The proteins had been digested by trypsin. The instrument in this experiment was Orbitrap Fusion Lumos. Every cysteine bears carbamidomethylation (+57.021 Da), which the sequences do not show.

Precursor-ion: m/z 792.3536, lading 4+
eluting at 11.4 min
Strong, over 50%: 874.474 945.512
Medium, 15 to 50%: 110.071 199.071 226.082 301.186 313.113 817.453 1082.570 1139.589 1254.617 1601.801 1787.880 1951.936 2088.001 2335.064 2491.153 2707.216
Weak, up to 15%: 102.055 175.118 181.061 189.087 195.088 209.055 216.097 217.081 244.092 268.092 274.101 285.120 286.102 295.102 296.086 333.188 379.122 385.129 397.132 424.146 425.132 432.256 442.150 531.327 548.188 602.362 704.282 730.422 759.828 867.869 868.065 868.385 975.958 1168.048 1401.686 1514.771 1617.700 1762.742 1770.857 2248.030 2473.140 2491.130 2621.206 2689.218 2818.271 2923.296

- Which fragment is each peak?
  102.055 → a1
110.071 → immonium H
175.118 → y1
189.087 → SE-CO internal
195.088 → GH internal
199.071 → SE-H2O internal
216.097 → a2
217.081 → SE internal
226.082 → b2-H2O
244.092 → b2
274.101 → SEG internal
313.113 → b3-H2O
333.188 → y3
385.129 → SCH internal
432.256 → y4
531.327 → y5
548.188 → SCHY internal
602.362 → y6
730.422 → y8
817.453 → y9
874.474 → y10
945.512 → y11
1082.570 → y12
1139.589 → y13
1254.617 → y14
1401.686 → y15
1514.771 → y16
1601.801 → y17
1770.857 → y18-NH3
1787.880 → y18
2088.001 → y20
2248.030 → y21
2335.064 → y22
2473.140 → y24-H2O
2491.153 → y24
2689.218 → y26-H2O
2707.216 → y26
2818.271 → y27-H2O
2923.296 → y28

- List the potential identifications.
  ENSESEGVSCHYWSLFDGHAGSGAAVVASR, 99%

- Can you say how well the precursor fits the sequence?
  Computed m/z 792.3534, giving +0.2 ppm error.

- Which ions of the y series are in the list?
  y1, y3, y4, y5, y6, y8, y9, y10, y11, y12, y13, y14, y15, y16, y17, y18, y20, y21, y22, y24, y26 and y28.